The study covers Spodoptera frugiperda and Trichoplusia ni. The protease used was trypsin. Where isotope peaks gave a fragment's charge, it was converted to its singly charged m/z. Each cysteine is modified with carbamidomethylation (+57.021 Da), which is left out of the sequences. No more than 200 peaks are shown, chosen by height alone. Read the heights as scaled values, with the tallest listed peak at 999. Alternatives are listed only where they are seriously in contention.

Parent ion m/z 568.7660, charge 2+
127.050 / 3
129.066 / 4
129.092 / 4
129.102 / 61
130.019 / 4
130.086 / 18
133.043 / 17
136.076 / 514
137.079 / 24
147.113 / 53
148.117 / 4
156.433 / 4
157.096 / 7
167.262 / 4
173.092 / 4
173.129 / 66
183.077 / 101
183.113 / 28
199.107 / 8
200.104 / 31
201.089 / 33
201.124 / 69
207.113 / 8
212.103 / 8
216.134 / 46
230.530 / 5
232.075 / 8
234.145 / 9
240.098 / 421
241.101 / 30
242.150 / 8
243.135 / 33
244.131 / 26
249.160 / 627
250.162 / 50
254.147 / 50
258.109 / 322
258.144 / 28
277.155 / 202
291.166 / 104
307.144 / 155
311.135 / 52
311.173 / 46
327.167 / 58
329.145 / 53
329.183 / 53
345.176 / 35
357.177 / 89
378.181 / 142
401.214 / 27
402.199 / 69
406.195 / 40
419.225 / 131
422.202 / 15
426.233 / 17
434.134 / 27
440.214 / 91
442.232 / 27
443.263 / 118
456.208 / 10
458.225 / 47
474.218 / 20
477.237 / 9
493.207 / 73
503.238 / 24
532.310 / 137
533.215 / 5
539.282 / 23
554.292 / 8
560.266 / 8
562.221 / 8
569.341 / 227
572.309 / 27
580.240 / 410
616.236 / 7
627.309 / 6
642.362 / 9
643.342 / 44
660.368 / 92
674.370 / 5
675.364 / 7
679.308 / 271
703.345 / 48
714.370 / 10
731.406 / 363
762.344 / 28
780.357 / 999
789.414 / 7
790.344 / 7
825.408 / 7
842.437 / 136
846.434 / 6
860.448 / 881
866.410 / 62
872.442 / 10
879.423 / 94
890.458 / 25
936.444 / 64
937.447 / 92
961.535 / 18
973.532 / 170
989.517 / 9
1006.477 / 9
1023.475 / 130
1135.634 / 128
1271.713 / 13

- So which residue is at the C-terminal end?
  The residue is lysine (K).

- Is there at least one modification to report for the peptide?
  Yes, specifically acetylation on the N-terminus.

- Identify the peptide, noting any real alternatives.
  [Acetyl]-ASGVTVSDACK
Chance of being right: 0.99

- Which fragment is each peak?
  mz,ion
129.102,y1-H2O+
130.086,y1-NH3+
133.043,imm(C(cam))
147.113,y1+
148.117,y1+ isotope
157.096,internal-GV
173.092,a2+
173.129,internal-VT-CO
183.077,b2-H2O+
183.113,internal-VT-H2O
201.089,b2+
201.124,internal-VT
232.075,internal-AC
240.098,b3-H2O+
241.101,b3-H2O+ isotope
244.131,internal-SGV
258.109,b3+
258.144,internal-GVT
307.144,y2+
329.183,a4+
345.176,internal-SGVT
357.177,b4+
378.181,y3+
434.134,internal-SDAC
440.214,y8++
458.225,b5+
493.207,y4+
503.238,y10-H2O++
539.282,b6-H2O+
580.240,y5+
679.308,y6+
762.344,y7-H2O+
780.357,y7+
879.423,y8+
936.444,y9+
1023.475,y10+

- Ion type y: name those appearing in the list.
  y1, y2, y3, y4, y5, y6, y7, y8, y9 and y10.

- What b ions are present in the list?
  b2, b3, b4 and b5.

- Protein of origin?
  SFRICE_013406 (SFRICE_013406, A0A2H1WEN9, Spodoptera frugiperda), residues 5 to 15 (not unique: other genes encoding it, 1).